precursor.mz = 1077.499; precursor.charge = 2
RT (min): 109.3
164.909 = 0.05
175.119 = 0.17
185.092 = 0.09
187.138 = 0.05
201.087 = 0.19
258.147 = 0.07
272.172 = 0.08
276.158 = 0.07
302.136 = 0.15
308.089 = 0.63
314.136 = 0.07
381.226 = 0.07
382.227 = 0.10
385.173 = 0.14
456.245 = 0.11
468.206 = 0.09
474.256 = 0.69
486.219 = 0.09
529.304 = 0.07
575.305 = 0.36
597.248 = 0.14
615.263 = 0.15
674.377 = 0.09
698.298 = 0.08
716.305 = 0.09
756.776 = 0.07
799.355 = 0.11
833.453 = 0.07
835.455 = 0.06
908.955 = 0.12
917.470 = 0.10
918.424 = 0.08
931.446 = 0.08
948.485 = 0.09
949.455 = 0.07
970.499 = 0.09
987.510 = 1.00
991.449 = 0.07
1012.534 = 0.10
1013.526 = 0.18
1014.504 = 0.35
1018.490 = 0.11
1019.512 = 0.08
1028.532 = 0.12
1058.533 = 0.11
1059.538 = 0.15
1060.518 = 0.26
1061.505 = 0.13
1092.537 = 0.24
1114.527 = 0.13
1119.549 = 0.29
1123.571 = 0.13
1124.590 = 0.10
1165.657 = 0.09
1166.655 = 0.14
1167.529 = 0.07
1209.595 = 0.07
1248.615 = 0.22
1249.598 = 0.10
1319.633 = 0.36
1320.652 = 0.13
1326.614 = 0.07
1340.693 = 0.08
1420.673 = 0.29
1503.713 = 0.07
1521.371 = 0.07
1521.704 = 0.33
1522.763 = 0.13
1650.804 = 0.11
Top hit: AETTTETTAETTNEVTPTEK, firm
Modifications: none
Molecular formula: C87H144N22O41
Calculated monoisotopic mass: 2152.9859 Da
Matched intensity: 38%
From protein: A kinase (PRKA) anchor protein 12b (akap12b, A0A0R4IC31)
Position in protein: 346-365
Precursor neutral mass: 2152.983 Da
Order taken from the database: A1-E2, T4-E6, N13-E14, P17-T18, E19-K20
Peak annotations: 201.087 b2+, 258.147 y2-H2O+, 276.158 y2+, 302.136 b3+, 385.173 b4-H2O+, 456.245 y4-H2O+, 474.256 y4+, 486.219 b5-H2O+, 575.305 y5+, 615.263 b6-H2O+, 674.377 y6+, 716.305 b7-H2O+, 917.470 y8+, 918.424 y17-NH3++, 1018.490 y9+, 1119.549 y10+, 1248.615 y11+, 1319.633 y12+, 1420.673 y13+, 1503.713 y14-H2O+, 1521.704 y14+

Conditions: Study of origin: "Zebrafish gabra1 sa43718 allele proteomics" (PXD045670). Sample: Danio rerio. Sample conditions: material: whole brain homogenate. Protease used: trypsin. Instrument of acquisition: Q Exactive.